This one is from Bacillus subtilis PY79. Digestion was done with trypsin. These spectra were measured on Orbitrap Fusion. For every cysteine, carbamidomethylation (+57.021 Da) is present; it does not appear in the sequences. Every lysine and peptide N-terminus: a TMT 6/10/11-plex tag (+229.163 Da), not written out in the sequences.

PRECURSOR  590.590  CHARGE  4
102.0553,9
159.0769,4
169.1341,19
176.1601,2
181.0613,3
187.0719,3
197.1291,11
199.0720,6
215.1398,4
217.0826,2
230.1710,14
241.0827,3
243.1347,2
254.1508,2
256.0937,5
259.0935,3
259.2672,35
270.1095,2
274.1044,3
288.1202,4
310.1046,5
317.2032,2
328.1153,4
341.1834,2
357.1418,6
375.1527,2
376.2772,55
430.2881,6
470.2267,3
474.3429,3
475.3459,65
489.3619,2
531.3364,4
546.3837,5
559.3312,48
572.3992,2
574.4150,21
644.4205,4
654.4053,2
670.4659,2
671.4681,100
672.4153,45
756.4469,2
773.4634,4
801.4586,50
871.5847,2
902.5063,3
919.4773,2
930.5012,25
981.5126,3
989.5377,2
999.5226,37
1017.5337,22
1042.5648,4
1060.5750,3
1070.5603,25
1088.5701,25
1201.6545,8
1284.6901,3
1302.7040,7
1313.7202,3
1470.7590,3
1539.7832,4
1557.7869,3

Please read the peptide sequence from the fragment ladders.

Precursor neutral mass is 2358.331 Da (m/z 590.590, charge state 4+).

In the y series, reading runs from the C-terminus and begins at water plus a proton (19.018):
y1 376.2772: +357.2594 = K(+229.16)
y2 475.3459: +99.0687 = V
y3 574.4150: +99.0691 = V
y4 671.4681: +97.0531 = P
y6 871.5847: +200.1166 = a gap that fits L/I + S, or T + V (order open)
What remains between the final y ion and the whole peptide (MH+)? 1487.75 = residues left unassigned

b series, N-terminal residue first, counted from a proton (1.007):
b1 317.2032: +316.1959 = S with the terminal +229.16
b2 430.2881: +113.0849 = L/I
b3 559.3312: +129.0431 = E
b4 672.4153: +113.0841 = L/I
b5 801.4586: +129.0433 = E
b6 930.5012: +129.0426 = E
b7 1017.5337: +87.0325 = S
b8 1088.5701: +71.0364 = A
b9 1201.6545: +113.0844 = L/I
b10 1302.7040: +101.0495 = T

Joining the ladders at b 1302.7040 and y 871.5847: 186.06 = a gap that fits A + D, or E + G (order open)

Reading, N- to C-terminus: SLELEESALT(186.06 Da)(200.1166 Da)PVVK (unresolved stretches are given as masses). Any L could be I.

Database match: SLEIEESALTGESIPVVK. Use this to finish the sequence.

- GE: calculated 186.064, observed 186.06
- SI: calculated 200.116, observed 200.1166
The peptide's calculated mass is 2358.330 Da.

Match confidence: 99%
Identified fragments:
mz,ion
102.0553,immonium E
159.0769,int SA
169.1341,int PV-CO
187.0719,int GE
197.1291,int PV
199.0720,int ES-H2O
215.1398,int LT
217.0826,int ES
230.1710,cleaved tag
241.0827,int EE-H2O
243.1347,int LE
256.0937,int GES-H2O
259.0935,int EE
270.1095,int ESA-H2O
274.1044,int GES
288.1202,int ESA
317.2032,b1
375.1527,int TGES
376.2772,y1
430.2881,b2
475.3459,y2
531.3364,a3
559.3312,b3
574.4150,y3
644.4205,a4
654.4053,b4-H2O
671.4681,y4
672.4153,b4
773.4634,a5
801.4586,b5
871.5847,y6
902.5063,a6
930.5012,b6
989.5377,a7
999.5226,b7-H2O
1017.5337,b7
1060.5750,a8
1070.5603,b8-H2O
1088.5701,b8
1201.6545,b9
1284.6901,b10-H2O
1302.7040,b10
1470.7590,b12-H2O
1557.7869,b13-H2O